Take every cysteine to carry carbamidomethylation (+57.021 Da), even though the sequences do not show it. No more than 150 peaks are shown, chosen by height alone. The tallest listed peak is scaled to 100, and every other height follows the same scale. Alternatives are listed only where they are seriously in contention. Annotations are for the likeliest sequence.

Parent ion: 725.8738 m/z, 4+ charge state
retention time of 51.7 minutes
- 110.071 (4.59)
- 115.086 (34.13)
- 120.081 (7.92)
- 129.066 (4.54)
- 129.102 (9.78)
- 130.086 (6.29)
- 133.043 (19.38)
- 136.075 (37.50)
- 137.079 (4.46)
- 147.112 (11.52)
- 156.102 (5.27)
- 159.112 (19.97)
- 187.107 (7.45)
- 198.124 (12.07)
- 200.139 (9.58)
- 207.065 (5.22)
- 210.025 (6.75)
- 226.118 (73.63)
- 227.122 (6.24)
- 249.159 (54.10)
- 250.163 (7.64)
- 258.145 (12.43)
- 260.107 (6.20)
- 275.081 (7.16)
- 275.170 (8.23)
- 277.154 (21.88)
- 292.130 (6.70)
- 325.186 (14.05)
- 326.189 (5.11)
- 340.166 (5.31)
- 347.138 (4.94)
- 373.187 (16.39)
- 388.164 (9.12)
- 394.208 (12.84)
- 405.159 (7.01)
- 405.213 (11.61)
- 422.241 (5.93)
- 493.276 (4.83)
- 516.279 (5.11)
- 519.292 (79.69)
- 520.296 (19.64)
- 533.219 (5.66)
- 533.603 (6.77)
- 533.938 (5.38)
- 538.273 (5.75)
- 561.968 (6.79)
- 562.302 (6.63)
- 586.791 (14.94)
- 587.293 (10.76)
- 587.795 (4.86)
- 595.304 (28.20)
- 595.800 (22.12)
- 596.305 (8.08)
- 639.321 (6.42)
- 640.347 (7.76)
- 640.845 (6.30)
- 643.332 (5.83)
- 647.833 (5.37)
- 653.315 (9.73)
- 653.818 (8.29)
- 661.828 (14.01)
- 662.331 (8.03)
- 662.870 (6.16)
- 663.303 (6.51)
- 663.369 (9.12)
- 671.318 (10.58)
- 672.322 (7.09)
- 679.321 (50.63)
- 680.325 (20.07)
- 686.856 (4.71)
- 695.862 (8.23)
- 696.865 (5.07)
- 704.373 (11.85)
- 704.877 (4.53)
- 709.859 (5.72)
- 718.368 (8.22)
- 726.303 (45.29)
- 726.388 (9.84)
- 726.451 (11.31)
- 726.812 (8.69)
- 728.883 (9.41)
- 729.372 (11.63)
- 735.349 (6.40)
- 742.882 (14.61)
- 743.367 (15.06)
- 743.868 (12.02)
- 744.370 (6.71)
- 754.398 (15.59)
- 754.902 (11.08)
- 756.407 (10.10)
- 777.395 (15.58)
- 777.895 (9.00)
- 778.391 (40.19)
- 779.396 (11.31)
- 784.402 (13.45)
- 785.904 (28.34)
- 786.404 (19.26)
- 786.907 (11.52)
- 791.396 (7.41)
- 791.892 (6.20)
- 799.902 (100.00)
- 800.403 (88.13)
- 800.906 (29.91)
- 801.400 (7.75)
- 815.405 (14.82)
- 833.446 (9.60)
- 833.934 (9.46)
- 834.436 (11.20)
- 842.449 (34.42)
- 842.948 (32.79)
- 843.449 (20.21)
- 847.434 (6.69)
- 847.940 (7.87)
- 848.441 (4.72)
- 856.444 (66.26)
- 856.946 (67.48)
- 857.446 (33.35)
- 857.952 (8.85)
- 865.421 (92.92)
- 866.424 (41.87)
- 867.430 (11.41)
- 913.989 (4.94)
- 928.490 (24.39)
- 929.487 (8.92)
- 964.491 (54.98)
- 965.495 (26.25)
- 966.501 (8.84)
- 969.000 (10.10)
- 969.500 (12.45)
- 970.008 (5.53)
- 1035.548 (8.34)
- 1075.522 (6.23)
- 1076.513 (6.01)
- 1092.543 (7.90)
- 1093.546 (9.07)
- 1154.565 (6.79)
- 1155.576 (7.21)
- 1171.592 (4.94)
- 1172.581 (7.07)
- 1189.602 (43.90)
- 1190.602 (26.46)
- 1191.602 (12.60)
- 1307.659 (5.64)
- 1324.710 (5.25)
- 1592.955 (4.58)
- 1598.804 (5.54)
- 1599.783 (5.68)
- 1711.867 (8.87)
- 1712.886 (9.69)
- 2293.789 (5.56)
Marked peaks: 147.11 y1 +K; 275.17 y2 +Q; 422.24 y3 +F; 519.29 y4 +P; 679.32 y5 +C; 340.17 y5^2; 778.39 y6 +V; 865.42 y7 +S; 964.49 y8 +V; 1092.54 y9 +Q; 1189.60 y10 +P; 595.30 y10^2; 277.15 b2 +IY; 405.21 b3 +Q; 815.41 b7; 928.49 b8 +L; 662.87 b11^2 +PK(lac)V; 742.88 b12^2 +C; 1598.80 b13 +N; 799.90 b13^2; 533.60 b13^3; 1711.87 b14 +I; 856.44 b14^2; 969.00 b16^2 +PQ; 129.10 y1-H2O; 130.09 y1-NH3; 258.15 y2-NH3; 1075.52 y9-NH3; 1171.59 y10-H2O; 1172.58 y10-NH3; 586.79 y10-NH3^2; 643.33 y11-NH3^2; 791.40 b13-NH3^2; 847.43 b14-H2O^2; 249.16 a2; 159.11 internal VS-CO; 187.11 internal VS; 198.12 internal PQ-CO; 226.12 internal PQ; 260.11 internal VC; 275.08 internal CN; 292.13 internal YQ; 325.19 internal NIP; 347.14 internal SVC; 373.19 internal PFQ; 388.16 internal CNI; 405.16 internal CPF; 533.22 internal CPFQ; 671.32 internal PK(lac)VCN; 784.40 internal PK(lac)VCNI; 110.07 immonium H; 120.08 immonium F; 133.04 immonium C(cam); 136.08 immonium Y; 137.08 immonium Y 13C; 227.12 internal PQ 13C; 250.16 a2 13C; 326.19 internal NIP 13C; 520.30 y4 13C; 533.94 b13^3 13C; 587.29 y10-NH3^2 13C; 587.80 y10-NH3^2 13C2; 663.37 b11^2 13C; 672.32 internal PK(lac)VCN 13C; 680.33 y5 13C; 779.40 y6 13C; 791.89 b13-NH3^2 13C; 800.40 b13^2 13C; 800.91 b13^2 13C2; 847.94 b14-H2O^2 13C; 848.44 b14-H2O^2 13C2; 856.95 b14^2 13C; 857.45 b14^2 13C2; 857.95 b14^2 13C3; 866.42 y7 13C; 867.43 y7 13C2; 929.49 b8 13C; 965.50 y8 13C; 966.50 y8 13C2; 969.50 b16^2 13C; 970.01 b16^2 13C2; 1093.55 y9 13C; 1190.60 y10 13C; 1191.60 y10 13C2
Ranked matches:
* IYQTATHLPK(lac)VCNIPQVSVCPFQK (0.35)

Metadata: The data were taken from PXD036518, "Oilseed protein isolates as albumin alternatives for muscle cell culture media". Recorded for this sample: organism: Brassica napus; material: rapeseed protein isolate; extract: alkaline extraction, acid precipitation, soluble at pH 7.2, ultrafiltration 3 kDa. Proteolytic enzyme: trypsin. MS/MS on Orbitrap Exploris 480, fragmentation by HCD.